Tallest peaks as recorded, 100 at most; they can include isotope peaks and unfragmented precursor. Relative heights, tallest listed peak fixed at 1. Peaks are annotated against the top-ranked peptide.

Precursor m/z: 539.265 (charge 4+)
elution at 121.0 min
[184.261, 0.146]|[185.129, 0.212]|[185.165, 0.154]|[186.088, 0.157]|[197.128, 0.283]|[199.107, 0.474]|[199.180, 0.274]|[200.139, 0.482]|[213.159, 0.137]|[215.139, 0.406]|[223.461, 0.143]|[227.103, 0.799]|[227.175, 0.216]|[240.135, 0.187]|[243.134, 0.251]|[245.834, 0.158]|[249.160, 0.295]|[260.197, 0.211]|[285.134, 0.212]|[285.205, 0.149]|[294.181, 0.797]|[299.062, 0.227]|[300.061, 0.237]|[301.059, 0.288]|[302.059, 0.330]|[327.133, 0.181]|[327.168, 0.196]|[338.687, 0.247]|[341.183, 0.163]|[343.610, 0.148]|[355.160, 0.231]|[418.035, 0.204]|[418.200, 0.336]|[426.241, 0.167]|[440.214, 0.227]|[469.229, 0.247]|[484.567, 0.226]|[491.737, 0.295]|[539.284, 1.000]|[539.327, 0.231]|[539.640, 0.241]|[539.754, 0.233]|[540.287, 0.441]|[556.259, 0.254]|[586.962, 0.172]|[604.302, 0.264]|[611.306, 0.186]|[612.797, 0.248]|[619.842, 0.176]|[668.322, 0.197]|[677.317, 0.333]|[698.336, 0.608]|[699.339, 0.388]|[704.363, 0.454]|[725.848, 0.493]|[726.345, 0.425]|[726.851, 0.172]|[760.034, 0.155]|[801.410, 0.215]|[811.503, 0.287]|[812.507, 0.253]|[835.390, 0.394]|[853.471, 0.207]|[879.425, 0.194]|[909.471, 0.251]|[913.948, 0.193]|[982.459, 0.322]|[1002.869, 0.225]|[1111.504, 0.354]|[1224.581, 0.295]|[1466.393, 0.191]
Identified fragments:
294.181: y2+ +FK
611.306: y5+ +TSE
698.336: y6+ +S
835.390: y7+ +H
418.200: y7++
982.459: y8+ +F
491.737: y8++
1111.504: y9+ +E
556.259: y9++
1224.581: y10+ +I
612.797: y10++
677.317: y11++ +E
725.848: y12++ +P
185.129: b2+ +IA
704.363: b6+
801.410: b7+ +P
668.322: y11-H2O++
469.229: int. PEIE
699.339: y6+ M+1
726.345: y12++ M+1
726.851: y12++ M+2
Peptide call: IAKEDFPEIEFHSTSEFK, almost certain
Theoretical neutral mass: 2153.0317 Da
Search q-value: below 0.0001
Protein: Peptide chain release factor 3 (prfC, Q8KE72)
Protein positions: 509-526
Observed mass: 2153.031 Da
Stretches of unproven order: I1-A2, K3-F6, T14-E16, F17-K18

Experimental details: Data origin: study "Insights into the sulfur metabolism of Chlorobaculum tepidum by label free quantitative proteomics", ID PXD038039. The material is from Chlorobaculum tepidum TLS. Experimental condition: material: whole cell lysate; time: 40 hours post incubation. Cleavage enzyme: trypsin. For these spectra the fragmentation method was HCD.